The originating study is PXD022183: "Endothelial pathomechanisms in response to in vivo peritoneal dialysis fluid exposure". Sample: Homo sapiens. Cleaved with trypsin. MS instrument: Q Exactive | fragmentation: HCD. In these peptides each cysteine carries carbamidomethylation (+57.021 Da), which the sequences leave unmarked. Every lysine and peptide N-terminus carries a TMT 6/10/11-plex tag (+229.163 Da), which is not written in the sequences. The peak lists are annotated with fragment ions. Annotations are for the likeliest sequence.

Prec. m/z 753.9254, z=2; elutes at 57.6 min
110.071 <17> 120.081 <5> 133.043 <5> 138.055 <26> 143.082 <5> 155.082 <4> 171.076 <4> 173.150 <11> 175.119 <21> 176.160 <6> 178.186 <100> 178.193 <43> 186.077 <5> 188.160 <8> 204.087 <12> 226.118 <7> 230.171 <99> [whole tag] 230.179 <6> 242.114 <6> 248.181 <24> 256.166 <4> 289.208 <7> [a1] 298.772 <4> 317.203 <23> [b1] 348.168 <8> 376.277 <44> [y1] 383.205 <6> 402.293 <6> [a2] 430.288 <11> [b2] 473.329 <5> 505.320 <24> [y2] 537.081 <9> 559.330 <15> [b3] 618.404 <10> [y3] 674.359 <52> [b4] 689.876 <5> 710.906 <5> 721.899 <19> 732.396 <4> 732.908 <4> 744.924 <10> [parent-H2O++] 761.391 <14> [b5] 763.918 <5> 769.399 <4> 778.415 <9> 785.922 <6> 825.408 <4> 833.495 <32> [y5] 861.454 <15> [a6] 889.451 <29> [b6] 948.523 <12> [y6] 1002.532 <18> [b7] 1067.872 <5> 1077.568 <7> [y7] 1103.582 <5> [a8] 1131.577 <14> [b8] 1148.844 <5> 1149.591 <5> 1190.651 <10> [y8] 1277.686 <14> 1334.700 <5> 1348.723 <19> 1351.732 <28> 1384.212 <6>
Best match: SLEDSQIEK
Est. probability: 99%
Modifications: only the fixed ones; Chemical formula: C59[13C]8H113N13[15N]2O23; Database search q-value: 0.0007; Protein match: Cytochrome b-c1 complex subunit 1, mitochondrial (UQCRC1, P31930); Measured neutral mass: 1505.836 Da